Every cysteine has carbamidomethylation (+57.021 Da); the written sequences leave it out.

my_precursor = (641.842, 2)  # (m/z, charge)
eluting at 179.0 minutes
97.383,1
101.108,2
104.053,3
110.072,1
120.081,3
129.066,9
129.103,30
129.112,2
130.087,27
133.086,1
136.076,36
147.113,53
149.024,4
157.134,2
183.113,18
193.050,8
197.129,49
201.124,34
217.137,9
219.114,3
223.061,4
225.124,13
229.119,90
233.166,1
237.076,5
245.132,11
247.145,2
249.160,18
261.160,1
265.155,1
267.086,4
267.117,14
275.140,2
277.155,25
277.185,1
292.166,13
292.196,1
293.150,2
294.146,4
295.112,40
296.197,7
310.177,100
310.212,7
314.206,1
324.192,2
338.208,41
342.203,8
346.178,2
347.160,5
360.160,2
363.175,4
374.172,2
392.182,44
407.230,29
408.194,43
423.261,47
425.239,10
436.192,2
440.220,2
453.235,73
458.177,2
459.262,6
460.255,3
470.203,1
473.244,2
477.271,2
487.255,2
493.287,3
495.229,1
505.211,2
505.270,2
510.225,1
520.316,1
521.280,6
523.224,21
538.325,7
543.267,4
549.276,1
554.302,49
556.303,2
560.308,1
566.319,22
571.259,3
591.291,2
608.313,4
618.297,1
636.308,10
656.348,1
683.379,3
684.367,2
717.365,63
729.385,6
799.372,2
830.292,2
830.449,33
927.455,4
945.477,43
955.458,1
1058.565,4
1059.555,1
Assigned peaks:
ion	m/z
immonium K	101.108
immonium M	104.053
y1-18	129.103
y1-17	130.087
immonium Y	136.076
y1	147.113
a2	197.129
int(LD-28)	201.124
int(ML-28)	217.137
b2	225.124
int(LD)	229.119
int(ML)	245.132
int(LY-28)	249.160
int(YM-28)	267.117
int(LY)	277.155
y2-18	292.166
y2-17	293.150
int(YM)	295.112
y2	310.177
a3	310.212
b3	338.208
int(ILD)	342.203
int(DLY)	392.182
int(LYM)	408.194
y3	423.261
a4	425.239
b4	453.235
y7^2	473.244
int(LDLY)	505.270
int(LYML)	521.280
int(DLYM)	523.224
a5	538.325
y4	554.302
b5	566.319
int(YMLY)	571.259
y5	717.365
b6	729.385
y6	830.449
y7	945.477
y8	1058.565
Possible sequences:
#1 [-17.0265]-QILDLYMLYK (0.99)
Mods: cyclisation to pyroglutamate on the N-terminus
Formula: C62H95N11O16S
Calculated mass: 1281.6679 Da
Intensity explained: 85%
Bond coverage: 8 of 9
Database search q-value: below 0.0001
Protein: AT-rich interactive domain-containing protein 3B (ARID3B, Q8IVW6)
Position in protein: 245-254
Observed mass: 1281.669 Da
Order not fixed by the main ion series: Q1-I2

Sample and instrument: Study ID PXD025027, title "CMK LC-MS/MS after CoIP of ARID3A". organism=Homo sapiens. Digestion protease: trypsin. MS/MS on Q Exactive HF, fragmentation by HCD.